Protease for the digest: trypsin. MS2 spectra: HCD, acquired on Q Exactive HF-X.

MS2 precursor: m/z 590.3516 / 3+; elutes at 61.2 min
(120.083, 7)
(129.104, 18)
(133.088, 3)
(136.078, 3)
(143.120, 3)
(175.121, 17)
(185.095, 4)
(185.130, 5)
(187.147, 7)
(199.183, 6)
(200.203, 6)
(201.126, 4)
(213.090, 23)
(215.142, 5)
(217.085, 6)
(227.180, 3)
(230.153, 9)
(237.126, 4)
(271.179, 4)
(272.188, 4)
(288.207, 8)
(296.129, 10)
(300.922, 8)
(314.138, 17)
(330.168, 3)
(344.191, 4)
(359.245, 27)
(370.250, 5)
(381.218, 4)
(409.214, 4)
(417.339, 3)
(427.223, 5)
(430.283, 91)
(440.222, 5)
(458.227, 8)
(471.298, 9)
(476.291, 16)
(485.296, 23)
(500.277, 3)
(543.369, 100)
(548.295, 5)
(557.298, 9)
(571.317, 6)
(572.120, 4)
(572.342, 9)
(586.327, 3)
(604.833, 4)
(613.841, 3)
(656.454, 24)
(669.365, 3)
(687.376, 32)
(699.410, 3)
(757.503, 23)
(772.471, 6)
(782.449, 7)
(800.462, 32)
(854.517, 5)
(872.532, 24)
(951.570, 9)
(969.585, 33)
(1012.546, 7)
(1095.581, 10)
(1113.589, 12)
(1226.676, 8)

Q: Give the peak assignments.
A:
175.121 → y1 +R
288.207 → y2 +I
359.245 → y3 +A
430.283 → y4 +A
543.369 → y5 +L
272.188 → y5^2
656.454 → y6 +L
757.503 → y7 +T
872.532 → y8 +D
969.585 → y9 +P
485.296 → y9^2
230.153 → b2 +TK
471.298 → b5 +AGI
572.342 → b6 +T
687.376 → b7 +D
344.191 → b7^2
800.462 → b8 +L
1012.546 → b10 +PD
1113.589 → b11 +T
557.298 → b11^2
1226.676 → b12 +L
613.841 → b12^2
271.179 → y2-NH3
370.250 → y7-H2O^2
854.517 → y8-H2O
951.570 → y9-H2O
476.291 → y9-H2O^2
669.365 → b7-H2O
782.449 → b8-H2O
1095.581 → b11-H2O
548.295 → b11-H2O^2
604.833 → b12-H2O^2
772.471 → a8
185.095 → internal-PD-CO
185.130 → internal-LA
187.147 → internal-IT-CO
199.183 → internal-LL-CO
213.090 → internal-PD
215.142 → internal-IT
217.085 → internal-TD
227.180 → internal-LL
296.129 → internal-PDT-H2O
314.138 → internal-PDT
330.168 → internal-ITD
427.223 → internal-TDLP

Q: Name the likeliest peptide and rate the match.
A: TKAGITDLPDTLLAAIR - 95%

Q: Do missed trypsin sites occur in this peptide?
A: Cleavage did not occur after K2; the total is 1.

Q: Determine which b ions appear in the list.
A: b2, b5, b6, b7, b8, b10, b11 and b12.